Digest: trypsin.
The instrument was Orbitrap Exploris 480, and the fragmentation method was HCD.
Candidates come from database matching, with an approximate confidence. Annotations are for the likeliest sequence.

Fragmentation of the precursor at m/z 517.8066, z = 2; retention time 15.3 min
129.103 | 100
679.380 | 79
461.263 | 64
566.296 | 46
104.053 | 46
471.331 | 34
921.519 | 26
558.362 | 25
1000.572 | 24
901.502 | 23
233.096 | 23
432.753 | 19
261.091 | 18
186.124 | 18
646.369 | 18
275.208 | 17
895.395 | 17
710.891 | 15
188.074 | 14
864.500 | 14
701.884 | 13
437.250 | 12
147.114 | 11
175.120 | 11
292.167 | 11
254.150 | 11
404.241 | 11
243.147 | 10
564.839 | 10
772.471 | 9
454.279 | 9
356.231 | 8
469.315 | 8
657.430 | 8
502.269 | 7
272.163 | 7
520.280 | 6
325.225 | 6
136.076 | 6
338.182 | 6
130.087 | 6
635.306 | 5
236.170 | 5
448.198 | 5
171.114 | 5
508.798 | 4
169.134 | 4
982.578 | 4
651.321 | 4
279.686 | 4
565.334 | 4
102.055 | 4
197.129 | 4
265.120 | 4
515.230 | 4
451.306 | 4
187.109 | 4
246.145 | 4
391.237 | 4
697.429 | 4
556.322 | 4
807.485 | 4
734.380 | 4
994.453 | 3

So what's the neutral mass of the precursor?
It comes to 1033.599 Da, via (m/z − 1.00728) × 2.

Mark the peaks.
175.120 → y1 +R
338.182 → y2 +Y
437.250 → y3 +V
566.296 → y4 +E
679.380 → y5 +L
404.241 → y6++ +K
864.500 → y7 +G
432.753 → y7++
921.519 → y8 +G
461.263 → y8++
171.114 → b2 +LG
356.231 → b4 +GK
469.315 → b5 +L
697.429 → b7 +EV
451.306 → b5-H2O
508.798 → precursor-H2O++
243.147 → internal GGK
102.055 → imm. E
136.076 → imm. Y

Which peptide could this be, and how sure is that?
LGGKLEVYR, probability 99%
Looks chimeric with: MEYKVEDVSPVKK [z=3] - y1 147.114, b2 261.091, y2 275.208, y4 471.331, y5 558.362, b5 651.321, y6 657.430, b7 895.395, y8 901.502, b8 994.453, y9 1000.572